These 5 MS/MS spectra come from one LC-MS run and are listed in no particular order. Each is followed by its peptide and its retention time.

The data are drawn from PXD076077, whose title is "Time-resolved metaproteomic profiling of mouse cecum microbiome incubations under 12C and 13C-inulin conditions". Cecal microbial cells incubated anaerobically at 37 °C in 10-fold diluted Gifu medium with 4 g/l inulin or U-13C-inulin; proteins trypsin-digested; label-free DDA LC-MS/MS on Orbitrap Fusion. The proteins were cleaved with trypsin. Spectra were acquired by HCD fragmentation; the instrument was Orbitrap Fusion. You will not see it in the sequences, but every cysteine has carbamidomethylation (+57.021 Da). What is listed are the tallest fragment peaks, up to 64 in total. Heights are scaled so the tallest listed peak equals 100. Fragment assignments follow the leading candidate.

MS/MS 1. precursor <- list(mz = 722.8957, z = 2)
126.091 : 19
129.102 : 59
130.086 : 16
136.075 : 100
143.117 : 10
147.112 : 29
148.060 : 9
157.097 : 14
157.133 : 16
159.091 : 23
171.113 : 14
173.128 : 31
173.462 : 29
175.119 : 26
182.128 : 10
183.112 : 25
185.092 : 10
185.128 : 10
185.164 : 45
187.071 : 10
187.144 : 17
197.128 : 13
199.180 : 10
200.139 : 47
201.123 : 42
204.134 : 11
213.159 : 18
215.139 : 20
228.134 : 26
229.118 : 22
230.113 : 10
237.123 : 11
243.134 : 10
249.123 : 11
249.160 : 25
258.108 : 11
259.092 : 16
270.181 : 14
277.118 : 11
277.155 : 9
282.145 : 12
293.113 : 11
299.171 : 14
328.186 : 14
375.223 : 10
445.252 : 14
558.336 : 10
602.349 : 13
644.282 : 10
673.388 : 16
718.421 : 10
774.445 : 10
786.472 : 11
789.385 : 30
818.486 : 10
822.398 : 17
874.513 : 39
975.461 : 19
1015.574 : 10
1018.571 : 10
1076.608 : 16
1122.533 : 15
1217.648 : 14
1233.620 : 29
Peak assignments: 147.112 y1, 375.223 y3, 602.349 y6, 673.388 y7, 786.472 y8, 1015.574 y10, 1217.648 y12, 228.134 b2, 299.171 b3, 129.102 y1-H2O, 130.086 y1-NH3, 282.145 b3-NH3, 200.139 a2
Leading candidate: QVAMTQLAGGLLDK [0.99]
Elution time: 57.8 minutes

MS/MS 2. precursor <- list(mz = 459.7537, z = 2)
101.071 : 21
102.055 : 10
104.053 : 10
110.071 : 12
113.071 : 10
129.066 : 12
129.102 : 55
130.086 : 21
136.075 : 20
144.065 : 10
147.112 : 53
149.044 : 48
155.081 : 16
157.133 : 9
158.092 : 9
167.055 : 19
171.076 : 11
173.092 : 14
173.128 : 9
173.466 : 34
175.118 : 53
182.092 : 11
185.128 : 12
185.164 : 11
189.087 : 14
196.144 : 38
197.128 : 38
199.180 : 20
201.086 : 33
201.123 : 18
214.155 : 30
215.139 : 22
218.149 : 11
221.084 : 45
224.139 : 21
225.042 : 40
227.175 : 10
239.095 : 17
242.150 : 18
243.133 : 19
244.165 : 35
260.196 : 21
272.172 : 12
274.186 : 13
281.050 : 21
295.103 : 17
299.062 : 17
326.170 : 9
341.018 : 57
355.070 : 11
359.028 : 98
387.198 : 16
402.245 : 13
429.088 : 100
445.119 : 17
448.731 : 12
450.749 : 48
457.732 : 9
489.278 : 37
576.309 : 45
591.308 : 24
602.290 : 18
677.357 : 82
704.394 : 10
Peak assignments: 175.118 y1, 274.186 y2, 402.245 y3, 489.278 y4, 576.309 y5, 677.357 y6, 242.150 b2, 158.092 y1-NH3, 224.139 b2-H2O, 326.170 b3-NH3, 101.071 a1, 214.155 a2, 450.749 precursor-H2O 2+
Leading candidate: QLTSSQVR [0.99]
Elution time: 9.4 minutes

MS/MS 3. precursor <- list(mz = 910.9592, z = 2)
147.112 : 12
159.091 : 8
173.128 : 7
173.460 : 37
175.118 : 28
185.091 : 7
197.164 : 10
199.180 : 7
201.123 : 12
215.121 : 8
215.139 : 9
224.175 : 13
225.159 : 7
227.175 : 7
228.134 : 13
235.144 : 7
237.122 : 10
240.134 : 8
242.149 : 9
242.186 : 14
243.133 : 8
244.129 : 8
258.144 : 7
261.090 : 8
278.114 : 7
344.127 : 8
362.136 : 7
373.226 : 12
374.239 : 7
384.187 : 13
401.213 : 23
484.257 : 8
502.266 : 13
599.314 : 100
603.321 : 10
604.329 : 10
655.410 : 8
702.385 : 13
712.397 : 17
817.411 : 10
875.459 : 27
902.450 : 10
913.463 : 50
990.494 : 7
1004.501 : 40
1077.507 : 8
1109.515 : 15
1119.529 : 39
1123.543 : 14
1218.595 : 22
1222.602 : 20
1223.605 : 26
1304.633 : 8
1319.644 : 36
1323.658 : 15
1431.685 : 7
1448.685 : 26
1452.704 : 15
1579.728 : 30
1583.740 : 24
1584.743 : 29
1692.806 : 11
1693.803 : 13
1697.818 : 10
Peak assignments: 175.118 y1, 401.213 y3, 599.314 y5, 712.397 y6, 875.459 y7, 1004.501 y8, 1119.529 y9, 1218.595 y10, 1448.685 y12, 1579.728 y13, 1692.806 y14, 242.186 b2, 373.226 b3, 502.266 b4, 603.321 b5, 702.385 b6, 817.411 b7, 1109.515 b9, 1222.602 b10, 1319.644 b11, 384.187 y3-NH3, 224.175 b2-H2O, 225.159 b2-NH3, 484.257 b4-H2O, 902.450 precursor-NH3 2+, 173.128 int(TV-CO), 201.123 int(TV), 261.090 int(ME), 344.127 int(MET-H2O), 362.136 int(MET), 1223.605 b10 M+1, 1693.803 y14 M+1
Leading candidate: KLMETVDEYIPTPER [0.99]
Elution time: 49.5 minutes

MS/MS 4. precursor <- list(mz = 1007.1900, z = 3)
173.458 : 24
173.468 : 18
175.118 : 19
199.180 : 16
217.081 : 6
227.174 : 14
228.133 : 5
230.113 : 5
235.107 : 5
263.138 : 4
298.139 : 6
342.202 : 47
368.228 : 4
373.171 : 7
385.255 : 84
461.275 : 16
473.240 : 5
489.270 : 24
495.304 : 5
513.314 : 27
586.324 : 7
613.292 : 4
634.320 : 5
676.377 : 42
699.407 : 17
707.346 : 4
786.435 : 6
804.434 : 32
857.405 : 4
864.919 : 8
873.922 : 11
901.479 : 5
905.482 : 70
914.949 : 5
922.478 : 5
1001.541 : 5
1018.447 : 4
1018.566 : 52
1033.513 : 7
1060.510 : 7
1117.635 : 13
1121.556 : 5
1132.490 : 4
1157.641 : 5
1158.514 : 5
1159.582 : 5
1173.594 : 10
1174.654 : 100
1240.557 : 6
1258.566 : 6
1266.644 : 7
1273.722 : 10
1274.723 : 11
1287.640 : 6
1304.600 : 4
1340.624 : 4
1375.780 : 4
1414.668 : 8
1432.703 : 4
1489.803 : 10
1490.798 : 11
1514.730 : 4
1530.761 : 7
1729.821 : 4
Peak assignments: 175.118 y1, 385.255 y3, 513.314 y4, 676.377 y5, 804.434 y6, 905.482 y7, 1018.566 y8, 1117.635 y9, 1174.654 y10, 1273.722 y11, 1489.803 y13, 227.174 b2, 342.202 b3, 489.270 b4, 586.324 b5, 699.407 b6, 786.435 b7, 1060.510 b9, 1173.594 b10, 1287.640 b11, 1530.761 b14, 368.228 y3-NH3, 495.304 y4-H2O, 1001.541 y8-NH3, 1414.668 b13-NH3, 1729.821 b16-NH3, 199.180 a2, 461.275 a4, 217.081 int(DT), 228.133 int(IN), 230.113 int(TQ), 373.171 int(GVDT), 473.240 int(IDFP), 1274.723 y11 M+1, 1490.798 y13 M+1
Leading candidate: IIDFPLSNCINSGVDTVGVLTQYQPLR [0.99]
Elution time: 78.1 minutes

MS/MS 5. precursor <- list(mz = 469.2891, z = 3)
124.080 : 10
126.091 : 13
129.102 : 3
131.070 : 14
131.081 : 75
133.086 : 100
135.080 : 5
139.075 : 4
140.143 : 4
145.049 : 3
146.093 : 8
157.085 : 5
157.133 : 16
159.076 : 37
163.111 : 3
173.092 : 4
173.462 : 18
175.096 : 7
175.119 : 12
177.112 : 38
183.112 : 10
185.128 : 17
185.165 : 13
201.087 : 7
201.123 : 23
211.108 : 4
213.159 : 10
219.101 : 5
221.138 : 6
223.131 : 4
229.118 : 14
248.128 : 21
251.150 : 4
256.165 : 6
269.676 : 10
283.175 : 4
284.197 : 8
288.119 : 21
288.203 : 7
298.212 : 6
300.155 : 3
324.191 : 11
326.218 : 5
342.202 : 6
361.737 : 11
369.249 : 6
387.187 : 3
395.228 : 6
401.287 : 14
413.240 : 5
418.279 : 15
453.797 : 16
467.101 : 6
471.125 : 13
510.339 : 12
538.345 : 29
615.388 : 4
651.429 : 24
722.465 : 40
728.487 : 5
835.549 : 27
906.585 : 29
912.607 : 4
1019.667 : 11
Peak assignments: 175.119 y1, 288.203 y2, 401.287 y3, 538.345 y4, 269.676 y4 2+, 651.429 y5, 326.218 y5 2+, 722.465 y6, 361.737 y6 2+, 835.549 y7, 418.279 y7 2+, 906.585 y8, 453.797 y8 2+, 1019.667 y9, 510.339 y9 2+, 159.076 b2, 288.119 b3, 387.187 b4, 615.388 y11-H2O 2+, 131.081 a2, 157.133 int(LA-CO), 173.092 int(AE-CO), 185.128 int(LA), 185.165 int(VL-CO), 201.087 int(AE), 201.123 int(EV-CO), 211.108 int(EV-H2O), 213.159 int(VL), 229.118 int(EV), 251.150 int(LH), 256.165 int(ALA), 284.197 int(VLA), 298.212 int(LAL), 300.155 int(AEV), 324.191 int(EVL-H2O), 342.202 int(EVL), 369.249 int(LALA), 413.240 int(AEVL)
Leading candidate: SAEVLALALHLLR [0.99]
Elution time: 76.4 minutes